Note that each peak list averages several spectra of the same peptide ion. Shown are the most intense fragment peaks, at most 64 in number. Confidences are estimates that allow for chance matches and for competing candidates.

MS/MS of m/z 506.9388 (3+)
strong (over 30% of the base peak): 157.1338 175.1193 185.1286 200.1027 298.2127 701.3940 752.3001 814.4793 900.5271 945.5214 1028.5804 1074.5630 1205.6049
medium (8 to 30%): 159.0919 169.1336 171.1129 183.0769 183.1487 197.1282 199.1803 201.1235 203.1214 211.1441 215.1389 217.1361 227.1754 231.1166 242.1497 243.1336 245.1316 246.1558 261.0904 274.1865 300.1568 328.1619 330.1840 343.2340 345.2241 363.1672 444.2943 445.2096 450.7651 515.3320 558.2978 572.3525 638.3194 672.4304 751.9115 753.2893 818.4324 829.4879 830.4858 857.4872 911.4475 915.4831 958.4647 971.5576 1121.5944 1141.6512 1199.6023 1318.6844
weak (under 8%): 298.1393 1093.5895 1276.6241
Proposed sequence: ALLMEM[Oxidation]LEQVVAR
Posterior probability: 55%
Other possibilities: ALLM[Oxidation]EMLEQVVAR (confidence 40%)
The doubt is over which residue is modified.
Protein match: Probable cyclic di-GMP phosphodiesterase PdeK (pdeK, P37649); Protein's organism: Escherichia coli
Explained peaks for the first candidate: 175.1193 = y1 | 246.1558 = y2 | 345.2241 = y3 | 444.2943 = y4 | 572.3525 = y5 | 701.3940 = y6 | 814.4793 = y7 | 185.1286 = b2 | 298.2127 = b3 | 558.2978 = b5 | 157.1338 = a2

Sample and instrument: The sample was prepared from Escherichia coli. Fragmentation method: HCD.